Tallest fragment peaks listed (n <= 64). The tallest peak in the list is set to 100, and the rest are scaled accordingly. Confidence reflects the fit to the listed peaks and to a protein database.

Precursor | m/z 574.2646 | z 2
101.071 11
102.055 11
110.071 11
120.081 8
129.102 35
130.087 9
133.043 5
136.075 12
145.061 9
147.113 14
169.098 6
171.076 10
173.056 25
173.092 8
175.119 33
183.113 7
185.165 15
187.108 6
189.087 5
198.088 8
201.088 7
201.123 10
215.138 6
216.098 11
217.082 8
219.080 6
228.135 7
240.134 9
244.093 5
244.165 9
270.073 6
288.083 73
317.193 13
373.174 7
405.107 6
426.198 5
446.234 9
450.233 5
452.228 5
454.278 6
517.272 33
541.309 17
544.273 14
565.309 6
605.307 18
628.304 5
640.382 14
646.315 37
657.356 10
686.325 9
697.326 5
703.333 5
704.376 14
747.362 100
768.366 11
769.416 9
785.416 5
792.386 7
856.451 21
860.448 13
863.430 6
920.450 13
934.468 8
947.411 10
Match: DGDLTEAEAAR, 0.99
Mods: none
Formula: C45H74N14O21
Bond coverage: 8 of 10
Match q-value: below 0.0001
From protein: Calx-beta domain-containing protein (DPMN_024683, A0A9D4RB55)
Protein positions: 272-282
Neutral mass: 1146.515 Da
Order taken from the database: D1-G2
Explained peaks: 747.362 -> y7; 288.083 -> b3; 646.315 -> y6; 175.119 -> y1; 517.272 -> y5; 173.056 -> b2; 860.448 -> y8; 317.193 -> y3; 102.055 -> imm E; 145.061 -> a2; 446.234 -> y4; 173.092 -> EA-CO internal; 201.088 -> EA internal; 270.073 -> b3-H2O; 215.138 -> LT internal; 628.304 -> y6-H2O

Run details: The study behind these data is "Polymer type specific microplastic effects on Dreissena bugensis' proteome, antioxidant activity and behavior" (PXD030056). Origin (species): Dreissena rostriformis bugensis. Peptides were generated by digestion with trypsin. Instrument = Q Exactive HF-X.